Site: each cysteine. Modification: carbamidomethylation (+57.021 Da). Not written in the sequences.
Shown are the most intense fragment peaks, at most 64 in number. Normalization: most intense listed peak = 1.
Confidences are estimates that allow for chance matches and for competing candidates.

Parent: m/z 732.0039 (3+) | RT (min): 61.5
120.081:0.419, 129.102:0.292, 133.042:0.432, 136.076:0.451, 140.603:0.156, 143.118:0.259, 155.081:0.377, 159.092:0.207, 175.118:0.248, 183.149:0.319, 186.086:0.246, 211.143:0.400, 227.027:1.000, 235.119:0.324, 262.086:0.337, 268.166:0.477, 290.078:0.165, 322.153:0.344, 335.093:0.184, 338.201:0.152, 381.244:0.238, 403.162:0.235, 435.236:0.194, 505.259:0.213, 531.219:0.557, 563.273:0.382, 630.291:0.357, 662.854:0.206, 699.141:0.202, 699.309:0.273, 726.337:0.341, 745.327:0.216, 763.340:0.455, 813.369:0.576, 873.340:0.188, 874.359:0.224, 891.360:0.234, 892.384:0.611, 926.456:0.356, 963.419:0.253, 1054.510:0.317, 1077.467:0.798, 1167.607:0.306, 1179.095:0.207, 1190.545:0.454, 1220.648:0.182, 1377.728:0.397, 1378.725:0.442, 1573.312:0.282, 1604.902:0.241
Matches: {"CELGAVCTIINAEEEEQTK": 0.99}
Modified residues: only the fixed ones; Monoisotopic mass: 2192.9929 Da; Error: -1.4 ppm; Intensity explained: 34%; Backbone bonds with an ion: 11 of 18; Species: Homo sapiens; Order not fixed by the main ion series: C1-E2, G4-A5, C7-T8, E16-K19
Peak labels: [(129.10, "y1-H2O"), (133.04, "a1"), (262.09, "a2"), (290.08, "b2"), (403.16, "b3"), (505.26, "y4"), (531.22, "b5"), (630.29, "b6"), (745.33, "y6-H2O"), (763.34, "y6"), (891.36, "b8"), (892.38, "y7"), (963.42, "y8"), (1077.47, "y9"), (1190.55, "y10")]
Apparently also in the isolation window: IPGLLSPHPLLQLSYTATDR [z=3] - y1 175.12, b2 211.14, b3 268.17, b4 381.24, y5 563.27, y6 726.34, y7 813.37, y8 926.46, y9 1054.51, y12 1377.73

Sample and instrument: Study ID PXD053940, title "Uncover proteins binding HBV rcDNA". The analysed material came from Homo sapiens. Recorded for this sample: strain: HepG2-NTCP-K7; material: cell extract; time: 5 min; extract: streptavidin bead pull-down, urea elution. The protease used was trypsin. Instrument: Orbitrap Exploris 480, HCD.